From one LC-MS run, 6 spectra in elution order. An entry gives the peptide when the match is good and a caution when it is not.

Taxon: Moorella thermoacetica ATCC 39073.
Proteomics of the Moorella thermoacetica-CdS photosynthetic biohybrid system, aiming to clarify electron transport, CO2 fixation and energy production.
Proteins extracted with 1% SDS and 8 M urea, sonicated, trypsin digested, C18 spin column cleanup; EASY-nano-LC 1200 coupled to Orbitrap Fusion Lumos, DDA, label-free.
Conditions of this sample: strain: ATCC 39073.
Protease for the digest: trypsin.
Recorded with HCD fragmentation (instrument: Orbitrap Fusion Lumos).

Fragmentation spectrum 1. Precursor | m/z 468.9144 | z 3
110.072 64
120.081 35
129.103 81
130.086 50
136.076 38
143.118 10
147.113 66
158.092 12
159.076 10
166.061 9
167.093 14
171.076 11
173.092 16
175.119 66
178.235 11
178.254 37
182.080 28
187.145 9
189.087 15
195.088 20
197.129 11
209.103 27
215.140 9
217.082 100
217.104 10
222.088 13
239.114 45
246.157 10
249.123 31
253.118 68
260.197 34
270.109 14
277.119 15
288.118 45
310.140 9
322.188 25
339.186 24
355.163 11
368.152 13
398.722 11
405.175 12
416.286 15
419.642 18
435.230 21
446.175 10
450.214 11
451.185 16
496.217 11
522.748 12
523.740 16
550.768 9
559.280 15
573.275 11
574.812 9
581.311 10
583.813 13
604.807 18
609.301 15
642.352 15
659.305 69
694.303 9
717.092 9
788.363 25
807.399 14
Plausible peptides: {"THEAGIHQDGVLK": "99%"}
Monoisotopic mass: 1403.7157 Da; Precursor mass error: +4.0 ppm; Backbone bonds with an ion: 9 of 12; Specificity: one end was not made by the enzyme
Peak assignments: imm H = 110.07 | y1-18 = 129.10 | y1-17 = 130.09 | y1 = 147.11 | b2 = 239.11 | y2 = 260.20 | b3 = 368.15 | y7(2+) = 398.72 | y4 = 416.29 | y12(3+) = 435.23 | b5 = 496.22 | b10(2+) = 523.74 | b11(2+) = 573.28 | y11-18(2+) = 574.81 | y11(2+) = 583.81 | b6 = 609.30 | y6-17 = 642.35

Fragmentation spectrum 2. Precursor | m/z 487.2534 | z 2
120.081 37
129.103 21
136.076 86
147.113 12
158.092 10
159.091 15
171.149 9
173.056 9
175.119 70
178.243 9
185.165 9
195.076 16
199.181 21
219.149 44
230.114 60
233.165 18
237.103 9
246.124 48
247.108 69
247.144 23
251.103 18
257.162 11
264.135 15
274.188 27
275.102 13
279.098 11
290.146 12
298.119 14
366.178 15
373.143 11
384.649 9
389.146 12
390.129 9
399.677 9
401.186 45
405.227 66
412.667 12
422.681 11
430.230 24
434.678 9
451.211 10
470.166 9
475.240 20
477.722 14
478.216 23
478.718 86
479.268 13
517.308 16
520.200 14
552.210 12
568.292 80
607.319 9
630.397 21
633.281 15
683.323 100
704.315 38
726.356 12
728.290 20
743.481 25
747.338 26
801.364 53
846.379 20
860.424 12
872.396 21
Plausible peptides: {"GVIAIN[+0.9840]DDR": "75%"}
Peak assignments: a2 = 129.10 | y1-17 = 158.09 | y1 = 175.12 | y2 = 290.15 | y4 = 520.20 | y5 = 633.28 | y6 = 704.32

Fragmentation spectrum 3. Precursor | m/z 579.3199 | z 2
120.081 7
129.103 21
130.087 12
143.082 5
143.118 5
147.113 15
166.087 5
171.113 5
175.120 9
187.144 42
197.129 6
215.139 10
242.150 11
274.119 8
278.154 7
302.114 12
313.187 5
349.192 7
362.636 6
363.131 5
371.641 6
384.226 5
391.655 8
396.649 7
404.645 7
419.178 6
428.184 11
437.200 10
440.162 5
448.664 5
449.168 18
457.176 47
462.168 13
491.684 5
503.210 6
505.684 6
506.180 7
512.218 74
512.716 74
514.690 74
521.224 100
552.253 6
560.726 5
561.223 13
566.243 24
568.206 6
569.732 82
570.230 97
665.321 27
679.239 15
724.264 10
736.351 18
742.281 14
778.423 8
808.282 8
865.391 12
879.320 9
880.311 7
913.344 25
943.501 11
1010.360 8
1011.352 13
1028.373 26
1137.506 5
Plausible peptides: none found

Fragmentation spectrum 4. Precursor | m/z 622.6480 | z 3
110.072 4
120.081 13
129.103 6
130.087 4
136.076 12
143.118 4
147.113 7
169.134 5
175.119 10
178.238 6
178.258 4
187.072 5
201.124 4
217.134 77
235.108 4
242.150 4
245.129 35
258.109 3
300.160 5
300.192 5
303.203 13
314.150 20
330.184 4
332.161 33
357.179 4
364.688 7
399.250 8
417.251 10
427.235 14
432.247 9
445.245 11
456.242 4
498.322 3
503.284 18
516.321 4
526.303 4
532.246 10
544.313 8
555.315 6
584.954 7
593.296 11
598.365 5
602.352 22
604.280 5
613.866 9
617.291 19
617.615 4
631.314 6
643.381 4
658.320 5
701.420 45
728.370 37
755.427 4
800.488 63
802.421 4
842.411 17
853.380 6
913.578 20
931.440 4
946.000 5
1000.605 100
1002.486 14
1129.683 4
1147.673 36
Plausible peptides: {"EGLFTGAYAINPVNNER via the M+1 peak": "90%"}
Monoisotopic mass: 1863.9115 Da; Backbone bonds with an ion: 7 of 16
Peak assignments: imm F = 120.08 | imm Y = 136.08 | y1 = 175.12 | b2 = 187.07 | b3 = 300.16 | y6(2+) = 364.69 | y4 = 532.25 | y5 = 631.31 | b7-18 = 658.32 | y6 = 728.37 | y7 = 842.41

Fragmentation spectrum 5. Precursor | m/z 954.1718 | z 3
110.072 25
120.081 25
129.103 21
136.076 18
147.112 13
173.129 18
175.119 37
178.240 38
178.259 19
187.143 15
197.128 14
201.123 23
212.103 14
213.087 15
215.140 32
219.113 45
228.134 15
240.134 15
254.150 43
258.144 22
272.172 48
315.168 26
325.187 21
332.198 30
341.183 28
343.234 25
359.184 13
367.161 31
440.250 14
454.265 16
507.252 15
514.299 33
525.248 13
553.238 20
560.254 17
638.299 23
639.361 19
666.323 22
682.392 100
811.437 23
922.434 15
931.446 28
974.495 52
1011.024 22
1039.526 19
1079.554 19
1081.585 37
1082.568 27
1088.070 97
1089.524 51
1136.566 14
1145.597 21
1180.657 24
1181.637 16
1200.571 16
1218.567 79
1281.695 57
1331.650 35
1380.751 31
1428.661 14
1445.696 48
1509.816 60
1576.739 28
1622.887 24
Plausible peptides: {"ITGVTVN[+0.9840]PGPDWIEVTVQGTRPFTFK": "55%", "ITGVTVNPGPDWIEVTVQGTRPFTFK via the M+1 peak": "35%"}
Deamidation and a 13C precursor both add about 1 Da.
Peak assignments for the leading candidate: imm F = 120.08 | y1-18 = 129.10 | y1 = 147.11 | a2 = 187.14 | b2-18 = 197.13 | b2 = 215.14 | internal TGV-18 = 240.13 | b3-18 = 254.15 | internal TGV = 258.14 | internal N[+0.9840]PGP = 367.16 | b5-18 = 454.27 | internal PGPDW = 553.24 | y5 = 639.36 | internal PGPDWI = 666.32 | y17(2+) = 1011.02 | y18(2+) = 1039.53 | y19-17(2+) = 1079.55 | y9 = 1081.59 | y19(2+) = 1088.07 | y20-18(2+) = 1136.57 | y20(2+) = 1145.60 | y10 = 1180.66 | y11 = 1281.70 | y12 = 1380.75 | y13 = 1509.82 | y14 = 1622.89

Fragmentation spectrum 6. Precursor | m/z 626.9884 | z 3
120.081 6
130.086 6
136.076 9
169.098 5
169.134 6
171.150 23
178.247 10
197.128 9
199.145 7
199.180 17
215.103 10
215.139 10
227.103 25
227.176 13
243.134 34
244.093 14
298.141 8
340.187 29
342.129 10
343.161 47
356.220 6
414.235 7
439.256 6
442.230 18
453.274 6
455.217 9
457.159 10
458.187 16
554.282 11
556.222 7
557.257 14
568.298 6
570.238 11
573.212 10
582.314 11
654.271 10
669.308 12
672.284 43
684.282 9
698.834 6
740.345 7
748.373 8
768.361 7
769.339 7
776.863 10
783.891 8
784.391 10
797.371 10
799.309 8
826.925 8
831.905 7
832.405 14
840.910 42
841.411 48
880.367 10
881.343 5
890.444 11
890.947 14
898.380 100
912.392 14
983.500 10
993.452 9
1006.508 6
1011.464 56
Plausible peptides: none found